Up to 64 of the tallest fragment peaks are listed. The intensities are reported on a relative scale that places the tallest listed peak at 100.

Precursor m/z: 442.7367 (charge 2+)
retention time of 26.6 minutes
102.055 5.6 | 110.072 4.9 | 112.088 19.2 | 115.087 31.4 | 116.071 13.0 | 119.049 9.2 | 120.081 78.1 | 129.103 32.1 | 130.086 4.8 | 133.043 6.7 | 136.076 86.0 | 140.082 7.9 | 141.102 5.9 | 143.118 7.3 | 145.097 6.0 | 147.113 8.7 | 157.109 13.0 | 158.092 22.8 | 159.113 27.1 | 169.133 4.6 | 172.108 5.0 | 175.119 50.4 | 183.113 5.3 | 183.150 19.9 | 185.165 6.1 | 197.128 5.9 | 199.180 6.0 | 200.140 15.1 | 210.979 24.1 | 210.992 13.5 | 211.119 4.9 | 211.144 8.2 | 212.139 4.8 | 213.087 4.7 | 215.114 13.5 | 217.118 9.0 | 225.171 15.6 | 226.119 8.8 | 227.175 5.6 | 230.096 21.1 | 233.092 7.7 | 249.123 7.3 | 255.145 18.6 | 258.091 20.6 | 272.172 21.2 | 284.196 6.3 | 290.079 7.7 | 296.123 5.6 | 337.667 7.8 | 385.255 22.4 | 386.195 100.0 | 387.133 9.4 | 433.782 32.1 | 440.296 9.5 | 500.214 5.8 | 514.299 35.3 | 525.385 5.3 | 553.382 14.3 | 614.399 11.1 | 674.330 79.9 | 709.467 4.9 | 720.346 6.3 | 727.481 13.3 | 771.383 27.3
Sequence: IPC(cam)ELPR
Match confidence: firm, 99%
Other contenders: none close
Elemental formula: C38H65N11O11S; Backbone bonds with an ion: 6 of 6; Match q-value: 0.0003
Interpreted peaks: Imm-E (102.06) | Imm-R-NH3 (112.09) | Imm-C(cam) (133.04) | y1-H2O (157.11) | y1-NH3 (158.09) | y1 (175.12) | a2 (183.15) | b2 (211.14) | y2-NH3 (255.15) | y2 (272.17) | y5++ (337.67) | y3 (385.26) | y6++ (386.20) | int(PC(cam)E) (387.13) | b4 (500.21) | y4 (514.30) | y5 (674.33) | y6 (771.38)
Further peaks fit a co-eluting peptide: RLAVLVGR (2+, m/z 442.30): b4 (440.30) | b5 (553.38) | y6 (614.40) | b7 (709.47) | y7 (727.48)

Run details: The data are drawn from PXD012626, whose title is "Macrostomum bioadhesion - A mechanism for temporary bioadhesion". Derived from Macrostomum lignano. The proteins had been digested by trypsin. Which instrument and fragmentation? Q Exactive and HCD.